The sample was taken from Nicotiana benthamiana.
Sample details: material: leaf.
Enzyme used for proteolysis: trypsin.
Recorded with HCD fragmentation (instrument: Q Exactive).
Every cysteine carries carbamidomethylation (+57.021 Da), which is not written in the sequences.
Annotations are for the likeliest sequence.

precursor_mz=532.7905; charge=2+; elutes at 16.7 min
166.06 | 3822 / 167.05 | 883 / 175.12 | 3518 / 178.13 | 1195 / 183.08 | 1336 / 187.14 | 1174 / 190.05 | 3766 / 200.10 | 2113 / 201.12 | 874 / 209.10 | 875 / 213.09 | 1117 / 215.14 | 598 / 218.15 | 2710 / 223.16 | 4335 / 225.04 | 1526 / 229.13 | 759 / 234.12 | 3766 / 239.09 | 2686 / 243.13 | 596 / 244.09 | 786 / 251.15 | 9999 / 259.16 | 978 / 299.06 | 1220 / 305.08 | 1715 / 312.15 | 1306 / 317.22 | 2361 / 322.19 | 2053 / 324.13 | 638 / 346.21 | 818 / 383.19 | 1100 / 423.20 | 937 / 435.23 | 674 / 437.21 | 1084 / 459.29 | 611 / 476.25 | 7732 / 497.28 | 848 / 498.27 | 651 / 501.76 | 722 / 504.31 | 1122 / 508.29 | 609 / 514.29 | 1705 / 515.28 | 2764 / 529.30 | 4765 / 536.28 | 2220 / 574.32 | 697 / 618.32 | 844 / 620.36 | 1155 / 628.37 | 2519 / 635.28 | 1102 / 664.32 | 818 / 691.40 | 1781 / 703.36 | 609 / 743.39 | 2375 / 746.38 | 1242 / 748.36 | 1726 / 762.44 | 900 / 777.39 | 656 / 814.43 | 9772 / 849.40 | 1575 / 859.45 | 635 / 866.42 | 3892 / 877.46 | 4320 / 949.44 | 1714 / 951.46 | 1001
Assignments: y2 (218.15); y3 (317.22); y5 (529.30); y6 (628.37); y7 (743.39); y8 (814.43); y9^2 (476.25); b2 (251.15); b3 (322.19); b4 (437.21); b5 (536.28); b7 (748.36); y2-NH3 (201.12); a2 (223.16); a5 (508.29); HA internal (209.10); PD internal (213.09); DVP internal (312.15); HAD internal (324.13); ADVP internal (383.19); HADV internal (423.20)
Peptide call: LHADVPDVAK
Probability correct: 99%
Chemical formula: C47H77N13O15 | Bonds covered: 7 of 9